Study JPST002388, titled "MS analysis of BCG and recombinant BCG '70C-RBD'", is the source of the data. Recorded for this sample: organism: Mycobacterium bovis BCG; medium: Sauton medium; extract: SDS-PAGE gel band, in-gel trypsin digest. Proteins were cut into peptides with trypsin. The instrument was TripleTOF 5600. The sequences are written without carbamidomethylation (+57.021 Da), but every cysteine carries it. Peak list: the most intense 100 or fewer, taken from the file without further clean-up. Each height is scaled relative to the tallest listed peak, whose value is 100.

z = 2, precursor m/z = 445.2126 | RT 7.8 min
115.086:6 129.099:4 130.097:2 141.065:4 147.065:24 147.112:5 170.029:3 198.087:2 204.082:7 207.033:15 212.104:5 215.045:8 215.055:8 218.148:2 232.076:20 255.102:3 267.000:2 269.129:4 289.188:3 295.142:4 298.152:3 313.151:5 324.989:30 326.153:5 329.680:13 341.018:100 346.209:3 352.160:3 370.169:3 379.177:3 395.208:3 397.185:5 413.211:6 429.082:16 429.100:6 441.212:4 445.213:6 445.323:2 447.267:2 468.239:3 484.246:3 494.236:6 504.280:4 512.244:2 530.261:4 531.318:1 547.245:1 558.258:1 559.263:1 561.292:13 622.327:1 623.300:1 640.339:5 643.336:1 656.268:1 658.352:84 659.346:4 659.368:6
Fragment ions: 147.112 y1 +K, 218.148 y2 +A, 289.188 y3 +A, 346.209 y4 +G, 504.280 y6 +GT, 561.292 y7 +G, 658.352 y8 +P, 329.680 y8^2+, 232.076 b2 +AC, 129.099 y1-H2O, 640.339 y8-H2O, 204.082 a2, 445.213 parent^2+, 212.104 internal PGG, 313.151 internal PGGT, 370.169 internal PGGTG, 441.212 internal PGGTGA, 659.346 y8 iso1
Plausible peptides:
#1 ACPGGTGAAK [very high]
Modified residues: only the fixed ones | Calculated mass: 888.4124 Da | Precursor error: -1.9 ppm | Matched intensity: 39% | Cleavages seen: 7 of 9 | Neutral mass: 888.411 Da | Order not fixed by the main ion series: A1-C2, G5-T6